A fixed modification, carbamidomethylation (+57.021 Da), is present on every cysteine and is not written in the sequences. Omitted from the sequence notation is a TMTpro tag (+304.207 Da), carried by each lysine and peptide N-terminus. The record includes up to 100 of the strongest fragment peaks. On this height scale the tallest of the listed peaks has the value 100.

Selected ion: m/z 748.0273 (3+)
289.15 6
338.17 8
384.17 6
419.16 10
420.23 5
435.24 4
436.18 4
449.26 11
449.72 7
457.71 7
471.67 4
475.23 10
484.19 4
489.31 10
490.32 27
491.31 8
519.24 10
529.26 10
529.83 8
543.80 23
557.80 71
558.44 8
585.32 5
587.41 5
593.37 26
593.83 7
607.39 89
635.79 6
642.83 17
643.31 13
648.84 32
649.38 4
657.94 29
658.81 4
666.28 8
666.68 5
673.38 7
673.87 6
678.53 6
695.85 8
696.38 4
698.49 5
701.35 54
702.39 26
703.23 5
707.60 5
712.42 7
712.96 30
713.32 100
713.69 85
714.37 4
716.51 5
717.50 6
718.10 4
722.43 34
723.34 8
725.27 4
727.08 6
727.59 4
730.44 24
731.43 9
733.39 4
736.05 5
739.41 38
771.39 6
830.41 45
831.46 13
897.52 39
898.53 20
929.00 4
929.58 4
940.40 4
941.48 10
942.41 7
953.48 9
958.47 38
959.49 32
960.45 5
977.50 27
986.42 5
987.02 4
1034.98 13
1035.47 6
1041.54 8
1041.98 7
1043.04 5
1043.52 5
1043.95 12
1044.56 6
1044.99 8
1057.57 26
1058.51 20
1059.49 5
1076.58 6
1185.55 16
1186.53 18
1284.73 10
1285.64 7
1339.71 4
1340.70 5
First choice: NAPYFCQVQEPEHYR (prob. 99%)
Elemental formula: C94[13C]7H145N25[15N]2O29S | Calculated monoisotopic mass: 2241.0598 Da | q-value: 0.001 | Observed mass: 2241.060 Da | Cleavage: one end was not made by the enzyme
Fragment ions:
338.17 → y2
419.16 → b1
449.26 → y10+++ or b5++
475.23 → y3
490.32 → b2
491.31 → b2 iso1
529.26 → y8++
587.41 → b3
593.37 → y9++ or b7++
642.83 → b8++
673.38 → y10++
701.35 → y5
702.39 → y5 iso1
722.43 → a4
733.39 → b4-NH3
771.39 → b10++
830.41 → y6
831.46 → y6 iso1
897.52 → b5
898.53 → b5 iso1
941.48 → y7-NH3
942.41 → y7-NH3 iso1
958.47 → y7
1034.98 → b14++
1057.57 → y8 or b6
1185.55 → y9 or b7
1284.73 → b8
1285.64 → b8 iso1

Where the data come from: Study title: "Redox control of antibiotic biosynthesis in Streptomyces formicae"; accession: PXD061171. The sample material stems from Streptomyces formicae. Sample conditions: material: whole-cell biomass; medium: SFM agar; time: 5 days growth. Protein cleavage by trypsin. Peptides were fragmented with CID and the spectra were recorded on Orbitrap Eclipse. Fragment tolerance: 0.5 m/z.